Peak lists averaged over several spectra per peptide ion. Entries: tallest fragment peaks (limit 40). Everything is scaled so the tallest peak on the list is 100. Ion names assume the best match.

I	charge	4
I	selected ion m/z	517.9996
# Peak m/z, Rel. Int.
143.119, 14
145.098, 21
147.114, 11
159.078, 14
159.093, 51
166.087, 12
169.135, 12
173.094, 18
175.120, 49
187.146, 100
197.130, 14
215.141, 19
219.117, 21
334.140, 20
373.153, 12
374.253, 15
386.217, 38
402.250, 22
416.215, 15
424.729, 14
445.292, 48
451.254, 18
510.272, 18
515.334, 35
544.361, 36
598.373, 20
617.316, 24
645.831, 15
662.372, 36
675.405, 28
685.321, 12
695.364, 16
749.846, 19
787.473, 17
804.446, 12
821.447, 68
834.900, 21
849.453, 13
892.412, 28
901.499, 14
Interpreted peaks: 175.120 [y1 +R]; 374.253 [y3 +AK]; 445.292 [y4 +A]; 544.361 [y5 +V]; 675.405 [y6 +M]; 804.446 [y7 +E]; 901.499 [y8 +P]; 451.254 [y8^2+]; 617.316 [y11^2+ +MNS]; 749.846 [y13^2+ +E(na)N]; 834.900 [y15^2+ +GL]; 892.412 [y16^2+ +D]; 173.094 [b2 +AT]; 145.098 [a2]
Putative IDs:
1. ATIDGLENMNSPEMVAAKR plus a sodium ion in place of a proton (+21.982 Da), site not determined 0.99
Protein match: Small ribosomal subunit protein uS5 (rpsE, P0A7W1)
Taxon: Escherichia coli

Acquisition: Source species: Escherichia coli. The method of fragmentation was HCD.